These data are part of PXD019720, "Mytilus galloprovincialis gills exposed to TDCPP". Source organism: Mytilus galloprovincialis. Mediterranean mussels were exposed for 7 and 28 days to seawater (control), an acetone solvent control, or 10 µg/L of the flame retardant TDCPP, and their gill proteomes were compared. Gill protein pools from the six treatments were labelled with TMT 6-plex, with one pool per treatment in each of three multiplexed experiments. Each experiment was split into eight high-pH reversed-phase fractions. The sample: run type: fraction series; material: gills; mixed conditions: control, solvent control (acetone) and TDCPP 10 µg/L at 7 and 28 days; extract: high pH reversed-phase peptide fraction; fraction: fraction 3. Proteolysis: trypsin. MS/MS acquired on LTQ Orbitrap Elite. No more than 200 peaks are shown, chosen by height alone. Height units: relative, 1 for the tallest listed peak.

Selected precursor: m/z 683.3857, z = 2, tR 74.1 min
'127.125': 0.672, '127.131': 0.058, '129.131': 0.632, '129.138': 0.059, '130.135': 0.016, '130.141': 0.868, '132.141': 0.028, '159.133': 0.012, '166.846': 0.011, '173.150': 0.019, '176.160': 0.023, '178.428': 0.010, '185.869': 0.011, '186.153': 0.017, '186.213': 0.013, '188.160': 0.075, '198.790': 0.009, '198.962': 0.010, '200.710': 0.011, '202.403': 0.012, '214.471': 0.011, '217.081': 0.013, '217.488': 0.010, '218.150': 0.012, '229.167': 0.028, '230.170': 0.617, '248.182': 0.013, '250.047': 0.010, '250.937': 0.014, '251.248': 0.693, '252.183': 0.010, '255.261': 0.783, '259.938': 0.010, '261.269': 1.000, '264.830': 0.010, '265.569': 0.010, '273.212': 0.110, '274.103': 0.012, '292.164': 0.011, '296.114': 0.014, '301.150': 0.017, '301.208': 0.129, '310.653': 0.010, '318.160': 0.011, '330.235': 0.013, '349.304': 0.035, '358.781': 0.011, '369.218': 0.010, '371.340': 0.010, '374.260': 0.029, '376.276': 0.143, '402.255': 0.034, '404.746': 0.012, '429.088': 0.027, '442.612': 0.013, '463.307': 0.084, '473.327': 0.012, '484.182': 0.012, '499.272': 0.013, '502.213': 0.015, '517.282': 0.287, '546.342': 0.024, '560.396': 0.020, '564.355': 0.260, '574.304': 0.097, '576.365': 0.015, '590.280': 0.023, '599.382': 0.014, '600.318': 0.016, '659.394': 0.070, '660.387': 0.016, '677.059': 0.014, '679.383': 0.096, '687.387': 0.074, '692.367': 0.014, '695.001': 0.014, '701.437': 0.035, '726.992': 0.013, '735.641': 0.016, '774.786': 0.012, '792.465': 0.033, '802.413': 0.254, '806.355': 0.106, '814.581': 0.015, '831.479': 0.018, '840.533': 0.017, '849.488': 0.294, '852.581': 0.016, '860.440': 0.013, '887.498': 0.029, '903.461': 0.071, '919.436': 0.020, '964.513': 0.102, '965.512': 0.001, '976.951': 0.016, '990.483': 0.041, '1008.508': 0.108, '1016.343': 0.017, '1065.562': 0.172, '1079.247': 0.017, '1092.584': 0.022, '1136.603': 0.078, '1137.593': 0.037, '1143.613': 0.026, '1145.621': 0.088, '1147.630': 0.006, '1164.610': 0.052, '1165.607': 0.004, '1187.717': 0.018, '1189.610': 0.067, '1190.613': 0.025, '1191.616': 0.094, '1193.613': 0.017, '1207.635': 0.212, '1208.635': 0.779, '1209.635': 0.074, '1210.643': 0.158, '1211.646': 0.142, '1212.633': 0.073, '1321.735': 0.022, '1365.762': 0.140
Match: [TMT6plex]-ATDGLDTSK[TMT6plex]
Reliability: 99%
Monoisotopic mass: 1364.7553 Da | Error: +1.1 ppm | Matched intensity: 49% | Bond coverage: 8 of 8 | From protein: WD repeat-containing protein 63 (MGAL_10B057139, A0A8B6FPZ4) | Taxon: Mytilus galloprovincialis | Order not fixed by the main ion series: none
Peak annotations: 127.125 = tag reporter, 127.131 = tag reporter, 129.131 = tag reporter, 129.138 = tag reporter, 130.135 = tag reporter, 130.141 = tag reporter, 230.170 = whole tag, 273.212 = a1, 274.103 = internal TDG, 301.208 = b1, 374.260 = a2, 376.276 = y1, 402.255 = b2, 463.307 = y2, 499.272 = b3-H2O, 517.282 = b3, 546.342 = y3-H2O, 564.355 = y3, 574.304 = b4, 659.394 = a5, 679.383 = y4, 687.387 = b5, 792.465 = y5, 802.413 = b6, 831.479 = y6-H2O, 849.488 = y6, 903.461 = b7, 964.513 = y7, 965.512 = y7 iso1, 1065.562 = y8, 1365.762 = precursor